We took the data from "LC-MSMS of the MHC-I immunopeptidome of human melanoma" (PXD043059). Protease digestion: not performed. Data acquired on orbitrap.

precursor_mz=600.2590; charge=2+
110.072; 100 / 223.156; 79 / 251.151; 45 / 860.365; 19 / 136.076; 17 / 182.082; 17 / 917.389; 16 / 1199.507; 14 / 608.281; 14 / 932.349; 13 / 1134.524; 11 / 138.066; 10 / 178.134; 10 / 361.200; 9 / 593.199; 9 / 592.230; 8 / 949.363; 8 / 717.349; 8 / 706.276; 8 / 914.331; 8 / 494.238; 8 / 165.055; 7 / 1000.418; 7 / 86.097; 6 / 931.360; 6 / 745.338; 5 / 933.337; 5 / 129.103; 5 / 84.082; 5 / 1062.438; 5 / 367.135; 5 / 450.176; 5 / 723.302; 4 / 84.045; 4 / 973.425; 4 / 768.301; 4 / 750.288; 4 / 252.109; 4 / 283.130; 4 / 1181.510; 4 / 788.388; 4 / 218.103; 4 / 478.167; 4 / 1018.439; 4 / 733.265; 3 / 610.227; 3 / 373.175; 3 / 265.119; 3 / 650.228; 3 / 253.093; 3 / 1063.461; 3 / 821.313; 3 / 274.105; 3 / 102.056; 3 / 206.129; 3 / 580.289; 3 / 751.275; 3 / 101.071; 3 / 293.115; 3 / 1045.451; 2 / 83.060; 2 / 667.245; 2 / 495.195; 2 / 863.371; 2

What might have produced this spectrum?
- HIQDNHDGTY (confidence 99%)

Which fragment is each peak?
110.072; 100 H immonium / 223.156; 79 a2 / 251.151; 45 b2 / 860.365; 19 b7 / 136.076; 17 Y immonium / 182.082; 17 y1 / 917.389; 16 b8 / 1199.507; 14 prec / 608.281; 14 b5 / 932.349; 13 y8-NH3 / 1134.524; 11 ? / 138.066; 10 ? / 178.134; 10 ? / 361.200; 9 b3-H2O / 593.199; 9 ? / 592.230; 8 y5 / 949.363; 8 y8 / 717.349; 8 a6 / 706.276; 8 y6 / 914.331; 8 ? / 494.238; 8 b4 / 165.055; 7 ? / 1000.418; 7 b9-H2O / 86.097; 6 L/I immonium / 931.360; 6 y8-H2O / 745.338; 5 b6 / 933.337; 5 ? / 129.103; 5 ? / 84.082; 5 ? / 1062.438; 5 y9 / 367.135; 5 internal DNH / 450.176; 5 ? / 723.302; 4 ? / 84.045; 4 Q-NH3 immonium / 973.425; 4 ? / 768.301; 4 ? / 750.288; 4 ? / 252.109; 4 internal NH / 283.130; 4 y2 / 1181.510; 4 ? / 788.388; 4 ? / 218.103; 4 ? / 478.167; 4 ? / 1018.439; 4 b9 / 733.265; 3 ? / 610.227; 3 ? / 373.175; 3 b6^2+ / 265.119; 3 y2-H2O / 650.228; 3 ? / 253.093; 3 internal HD / 1063.461; 3 ? / 821.313; 3 y7 / 274.105; 3 internal DGT / 102.056; 3 ? / 206.129; 3 ? / 580.289; 3 a5 / 751.275; 3 ? / 101.071; 3 Q immonium / 293.115; 3 ? / 1045.451; 2 ? / 83.060; 2 ? / 667.245; 2 ? / 495.195; 2 internal QDNH / 863.371; 2 ?

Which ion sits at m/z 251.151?
What appears at m/z 251.151 is b2, namely the first 2 residues (HI), charge 1+.

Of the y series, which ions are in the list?
y1, y2, y5, y6, y7, y8 and y9.

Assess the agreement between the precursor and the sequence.
With a calculated m/z of 600.2574, the error comes to +2.6 ppm.

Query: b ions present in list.
b2, b4, b5, b6, b7, b8 and b9.